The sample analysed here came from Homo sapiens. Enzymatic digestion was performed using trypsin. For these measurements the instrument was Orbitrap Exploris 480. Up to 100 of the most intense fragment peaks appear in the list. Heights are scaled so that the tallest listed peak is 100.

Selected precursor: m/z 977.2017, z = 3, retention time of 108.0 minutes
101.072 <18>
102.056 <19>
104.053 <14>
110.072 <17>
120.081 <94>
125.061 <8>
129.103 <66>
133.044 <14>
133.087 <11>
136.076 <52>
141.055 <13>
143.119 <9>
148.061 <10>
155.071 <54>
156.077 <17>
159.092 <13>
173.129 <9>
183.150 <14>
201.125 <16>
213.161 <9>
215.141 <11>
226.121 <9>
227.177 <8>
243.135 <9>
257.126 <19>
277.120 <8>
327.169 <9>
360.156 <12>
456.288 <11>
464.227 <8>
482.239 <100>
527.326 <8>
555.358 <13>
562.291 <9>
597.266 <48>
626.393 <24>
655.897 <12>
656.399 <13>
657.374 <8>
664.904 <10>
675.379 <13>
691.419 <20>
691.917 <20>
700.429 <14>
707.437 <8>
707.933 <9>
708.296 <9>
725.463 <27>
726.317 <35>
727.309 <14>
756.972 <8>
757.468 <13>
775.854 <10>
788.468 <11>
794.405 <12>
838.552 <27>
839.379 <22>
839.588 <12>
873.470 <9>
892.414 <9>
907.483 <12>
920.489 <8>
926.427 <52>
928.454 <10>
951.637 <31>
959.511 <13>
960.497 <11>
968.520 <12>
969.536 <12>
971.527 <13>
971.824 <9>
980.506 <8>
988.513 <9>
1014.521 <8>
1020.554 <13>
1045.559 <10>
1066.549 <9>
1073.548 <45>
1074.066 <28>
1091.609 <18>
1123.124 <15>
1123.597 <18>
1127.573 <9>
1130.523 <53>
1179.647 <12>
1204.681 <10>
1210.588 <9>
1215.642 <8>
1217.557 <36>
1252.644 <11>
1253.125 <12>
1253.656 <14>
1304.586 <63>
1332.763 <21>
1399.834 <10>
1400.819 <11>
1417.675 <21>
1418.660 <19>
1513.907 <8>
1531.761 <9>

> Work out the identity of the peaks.
101.072 is immonium Q, 102.056 is immonium E, 110.072 is immonium H, 120.081 is immonium F, 143.119 is a2, 156.077 is y1, 173.129 is internal LS-CO, 201.125 is internal LS, 213.161 is internal LV, 215.141 is internal LE-CO, 226.121 is internal PQ, 227.177 is internal LL, 243.135 is internal LE, 257.126 is y2, 277.120 is internal FE, 327.169 is internal PQT, 456.288 is internal VKDL, 464.227 is y4-H2O, 482.239 is y4, 527.326 is b5, 597.266 is y5, 626.393 is b6, 655.897 is b12-H2O++, 656.399 is b12-NH3++, 664.904 is b12++, 691.419 is b13-H2O++, 691.917 is b13-NH3++, 700.429 is b13++, 707.437 is b7-H2O, 708.296 is y6-H2O, 725.463 is b7, 726.317 is y6, 756.972 is b14++, 757.468 is b14++ isotope, 838.552 is b8, 926.427 is y8, 951.637 is b9, 971.527 is parent-NH3+++, 1130.523 is y10, 1217.557 is y11, 1304.586 is y12, 1399.834 is b13, 1417.675 is y13

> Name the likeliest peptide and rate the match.
AVKDLVVLLFETALLSSGFSLEDPQTH (confident, 99%)

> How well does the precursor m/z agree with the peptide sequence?
Compared with the calculated m/z (977.1901), the error amounts to +11.9 ppm.

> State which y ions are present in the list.
y1, y2, y4, y5, y6, y8, y10, y11, y12 and y13.

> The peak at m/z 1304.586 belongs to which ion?
You are looking at y12 at m/z 1304.586, which corresponds to the last 12 residues (SSGFSLEDPQTH), charge 1+.

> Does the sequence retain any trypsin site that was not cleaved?
1, namely after K3.